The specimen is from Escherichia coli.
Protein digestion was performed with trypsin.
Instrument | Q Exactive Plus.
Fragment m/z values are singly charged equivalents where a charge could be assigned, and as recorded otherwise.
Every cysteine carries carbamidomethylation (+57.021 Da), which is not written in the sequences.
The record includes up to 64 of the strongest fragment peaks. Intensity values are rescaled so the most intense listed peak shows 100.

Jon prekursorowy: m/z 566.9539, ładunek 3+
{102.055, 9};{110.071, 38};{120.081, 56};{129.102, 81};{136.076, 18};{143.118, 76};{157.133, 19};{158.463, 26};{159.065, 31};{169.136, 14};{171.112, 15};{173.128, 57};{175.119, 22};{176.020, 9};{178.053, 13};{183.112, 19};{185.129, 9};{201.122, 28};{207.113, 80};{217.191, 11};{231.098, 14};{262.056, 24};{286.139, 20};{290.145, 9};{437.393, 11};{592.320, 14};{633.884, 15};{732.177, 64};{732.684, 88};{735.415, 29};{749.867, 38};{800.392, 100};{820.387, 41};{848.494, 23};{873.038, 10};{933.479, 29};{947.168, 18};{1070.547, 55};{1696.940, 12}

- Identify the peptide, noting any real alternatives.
  - VTEADIHIASQLMDR, probability 99%

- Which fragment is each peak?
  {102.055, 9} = Imm-E;{110.071, 38} = Imm-H;{120.081, 56} = n/a;{129.102, 81} = n/a;{136.076, 18} = n/a;{143.118, 76} = n/a;{157.133, 19} = n/a;{158.463, 26} = n/a;{159.065, 31} = n/a;{169.136, 14} = n/a;{171.112, 15} = n/a;{173.128, 57} = a2;{175.119, 22} = y1;{176.020, 9} = n/a;{178.053, 13} = n/a;{183.112, 19} = b2-18;{185.129, 9} = n/a;{201.122, 28} = b2;{207.113, 80} = n/a;{217.191, 11} = n/a;{231.098, 14} = n/a;{262.056, 24} = n/a;{286.139, 20} = n/a;{290.145, 9} = y2;{437.393, 11} = n/a;{592.320, 14} = y10^2;{633.884, 15} = n/a;{732.177, 64} = n/a;{732.684, 88} = n/a;{735.415, 29} = n/a;{749.867, 38} = y13^2;{800.392, 100} = y14^2;{820.387, 41} = y7;{848.494, 23} = n/a;{873.038, 10} = n/a;{933.479, 29} = y8;{947.168, 18} = n/a;{1070.547, 55} = y9;{1696.940, 12} = n/a

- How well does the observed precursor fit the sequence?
  The expected m/z is 566.9542, making the error -0.5 ppm.

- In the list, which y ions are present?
  y1, y2, y7, y8, y9, y10, y13 and y14.